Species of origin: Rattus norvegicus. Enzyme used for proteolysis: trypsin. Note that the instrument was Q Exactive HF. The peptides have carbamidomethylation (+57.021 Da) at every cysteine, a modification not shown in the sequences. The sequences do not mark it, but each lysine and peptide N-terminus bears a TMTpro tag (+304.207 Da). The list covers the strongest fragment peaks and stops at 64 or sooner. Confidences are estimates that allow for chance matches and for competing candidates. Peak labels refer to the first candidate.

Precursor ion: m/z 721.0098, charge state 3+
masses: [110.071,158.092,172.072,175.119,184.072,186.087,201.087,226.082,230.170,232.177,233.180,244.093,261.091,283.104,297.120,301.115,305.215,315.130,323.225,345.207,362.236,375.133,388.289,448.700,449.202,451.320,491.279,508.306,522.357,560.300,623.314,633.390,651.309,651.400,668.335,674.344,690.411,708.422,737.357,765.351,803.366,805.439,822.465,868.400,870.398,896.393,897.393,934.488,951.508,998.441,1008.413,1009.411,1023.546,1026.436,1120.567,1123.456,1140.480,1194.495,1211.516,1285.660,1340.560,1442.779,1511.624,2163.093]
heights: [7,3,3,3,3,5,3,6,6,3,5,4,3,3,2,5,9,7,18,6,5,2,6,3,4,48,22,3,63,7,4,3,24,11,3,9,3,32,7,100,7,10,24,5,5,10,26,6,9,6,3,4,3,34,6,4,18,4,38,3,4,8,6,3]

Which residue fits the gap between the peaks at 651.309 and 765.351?
The gap is 114.042, which matches asparagine (N), residue mass 114.043.

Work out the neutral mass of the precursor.
Multiplying (m/z − 1.00728) by 3 gives a neutral mass of 2160.008 Da.

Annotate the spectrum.
y1: 451.320
y2: 522.357
y3: 651.400
y4: 708.422
y5: 822.465
y6: 951.508
b1: 362.236
b2: 491.279
b3: 651.309
b4: 765.351
b5: 896.393
y3-H2O: 633.390
y4-H2O: 690.411
y5-NH3: 805.439
y6-NH3: 934.488
b6-NH3: 1008.413
a3: 623.314
a4: 737.357
a5: 868.400
internal-NA-CO: 158.092
internal-NG: 172.072
internal-NA: 186.087
internal-AE: 201.087
internal-EN-H2O: 226.082
internal-EN: 244.093
internal-ME: 261.091
internal-ENG-H2O: 283.104
internal-ENA-H2O: 297.120
internal-ENG: 301.115
internal-ENA: 315.130
internal-NME: 375.133
cleaved tag: 305.215
b6-NH3 M+1: 1009.411

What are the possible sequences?
GECNMENAENGEAK, probability 0.99